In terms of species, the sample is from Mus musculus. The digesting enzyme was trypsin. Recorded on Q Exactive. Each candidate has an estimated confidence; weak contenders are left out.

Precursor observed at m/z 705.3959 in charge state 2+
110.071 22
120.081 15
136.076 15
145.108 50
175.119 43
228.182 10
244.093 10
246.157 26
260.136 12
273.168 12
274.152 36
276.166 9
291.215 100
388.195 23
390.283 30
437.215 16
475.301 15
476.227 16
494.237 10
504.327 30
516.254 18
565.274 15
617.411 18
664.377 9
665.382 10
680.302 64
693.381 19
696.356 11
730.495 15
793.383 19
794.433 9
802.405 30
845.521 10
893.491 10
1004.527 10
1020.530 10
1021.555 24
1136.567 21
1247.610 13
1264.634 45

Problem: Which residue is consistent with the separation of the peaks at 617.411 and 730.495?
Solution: Difference 113.084, in line with leucine or isoleucine (L/I) (residue mass 113.084).

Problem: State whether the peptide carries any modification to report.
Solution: Yes, an iTRAQ 4-plex tag on the N-terminus and an iTRAQ 4-plex tag on K9.

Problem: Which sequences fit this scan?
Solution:
1. [+144.1021]-EYQDLLNVK[+144.1021] | high

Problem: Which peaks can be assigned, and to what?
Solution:
291.215 y1
680.302 b4
145.108 tag ion
274.152 b1
504.327 y3
390.283 y2
246.157 a1
793.383 b5
617.411 y4
437.215 b2
136.076 Y immonium
730.495 y5
565.274 b3
244.093 internal QD
845.521 y6

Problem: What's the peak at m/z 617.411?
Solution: The ion y4 accounts for m/z 617.411: the last 4 residues (LNVK), charge 1+.